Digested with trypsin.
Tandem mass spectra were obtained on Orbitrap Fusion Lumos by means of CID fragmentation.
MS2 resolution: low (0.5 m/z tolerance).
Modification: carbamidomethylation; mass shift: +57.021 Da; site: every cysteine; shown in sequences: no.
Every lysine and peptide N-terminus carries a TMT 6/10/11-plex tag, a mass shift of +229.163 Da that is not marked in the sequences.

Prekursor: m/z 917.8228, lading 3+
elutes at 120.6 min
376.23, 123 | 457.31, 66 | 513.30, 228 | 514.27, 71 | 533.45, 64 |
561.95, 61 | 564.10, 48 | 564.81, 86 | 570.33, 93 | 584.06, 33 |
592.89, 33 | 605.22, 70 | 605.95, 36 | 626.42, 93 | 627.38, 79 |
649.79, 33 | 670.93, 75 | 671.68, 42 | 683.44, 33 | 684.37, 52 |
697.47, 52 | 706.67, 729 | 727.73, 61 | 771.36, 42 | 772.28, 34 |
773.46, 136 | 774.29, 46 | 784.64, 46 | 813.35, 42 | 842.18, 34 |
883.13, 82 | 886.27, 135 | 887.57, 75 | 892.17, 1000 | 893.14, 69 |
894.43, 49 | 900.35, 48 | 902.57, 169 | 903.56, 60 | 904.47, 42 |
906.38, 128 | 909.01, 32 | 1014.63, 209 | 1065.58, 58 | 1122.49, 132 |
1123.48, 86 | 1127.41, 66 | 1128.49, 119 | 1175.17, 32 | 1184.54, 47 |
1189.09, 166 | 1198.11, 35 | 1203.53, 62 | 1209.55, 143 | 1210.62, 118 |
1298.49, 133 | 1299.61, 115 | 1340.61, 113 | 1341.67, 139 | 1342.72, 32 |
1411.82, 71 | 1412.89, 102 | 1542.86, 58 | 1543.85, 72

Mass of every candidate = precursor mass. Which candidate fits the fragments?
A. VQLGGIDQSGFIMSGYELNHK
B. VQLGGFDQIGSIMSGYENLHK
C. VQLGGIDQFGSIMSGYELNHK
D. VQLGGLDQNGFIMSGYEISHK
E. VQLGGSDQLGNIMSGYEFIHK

(E)
Ion types: b and y; matched: 11 for A, 9 for B, 7 for C, 10 for D and 29 for E.

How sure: near certain
Ions assigned:
* 376.23 = y1
* 457.31 = b2
* 513.30 = y2
* 514.27 = y2 isotope
* 533.45 = y6 2+
* 561.95 = y7 2+
* 570.33 = b3
* 592.89 = b10 2+
* 626.42 = y3
* 627.38 = b4
* 649.79 = b11 2+
* 670.93 = y9 2+
* 684.37 = b5
* 697.47 = b12-H2O 2+
* 706.67 = b12 2+
* 771.36 = b6
* 773.46 = y4
* 774.29 = y4 isotope
* 784.64 = y11 2+
* 902.57 = y5
* 903.56 = y5 isotope
* 1014.63 = b8
* 1065.58 = y6
* 1122.49 = y7
* 1123.48 = y7 isotope
* 1184.54 = b10
* 1189.09 = b20 2+
* 1209.55 = y8
* 1210.62 = y8 isotope
* 1340.61 = y9
* 1411.82 = b12
* 1542.86 = b13